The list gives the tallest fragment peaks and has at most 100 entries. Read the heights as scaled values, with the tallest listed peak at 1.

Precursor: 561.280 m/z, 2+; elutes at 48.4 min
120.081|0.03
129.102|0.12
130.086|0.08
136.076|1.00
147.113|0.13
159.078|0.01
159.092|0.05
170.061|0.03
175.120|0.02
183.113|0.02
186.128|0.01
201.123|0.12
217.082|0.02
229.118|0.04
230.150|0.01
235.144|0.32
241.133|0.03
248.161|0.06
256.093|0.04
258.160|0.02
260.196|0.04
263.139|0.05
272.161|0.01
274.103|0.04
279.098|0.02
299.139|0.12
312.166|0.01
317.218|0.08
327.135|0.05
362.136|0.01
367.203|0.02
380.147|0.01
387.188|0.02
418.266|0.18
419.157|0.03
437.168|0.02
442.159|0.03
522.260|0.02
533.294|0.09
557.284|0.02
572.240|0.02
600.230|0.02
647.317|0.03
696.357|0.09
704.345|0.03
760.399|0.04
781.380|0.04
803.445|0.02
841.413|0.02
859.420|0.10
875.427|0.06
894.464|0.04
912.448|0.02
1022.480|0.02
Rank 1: VYYYDTGLK
Confidence in the match: near certain
PTMs: none
Elemental formula: C54H76N10O16
Monoisotopic mass: 1120.5441 Da
Intensity explained: 79%
Interpreted peaks: 136.076 (imm Y), 235.144 (a2), 418.266 (y4), 147.113 (y1), 201.123 (y4-NH3++), 129.102 (y1-H2O), 299.139 (int(YY-CO)), 859.420 (y7), 696.357 (y6), 533.294 (y5), 130.086 (y1-NH3), 317.218 (y3), 263.139 (b2), 327.135 (int(YY)), 274.103 (int(DTG)), 260.196 (y2), 256.093 (int(DTG-H2O)), 442.159 (int(YYD)), 1022.480 (y8), 841.413 (y7-H2O), 387.188 (int(DTGL)), 437.168 (int(YDTG)), 217.082 (int(DT)), 279.098 (int(YD)), 362.136 (int(YDT-H2O)), 380.147 (int(YDT)), 272.161 (int(TGL)), 159.078 (int(TG))

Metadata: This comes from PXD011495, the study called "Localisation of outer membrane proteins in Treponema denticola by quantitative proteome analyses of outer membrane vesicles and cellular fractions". Species of origin: Treponema denticola ATCC 35405. Proteolysis was carried out with trypsin. Acquisition was done on Q Exactive.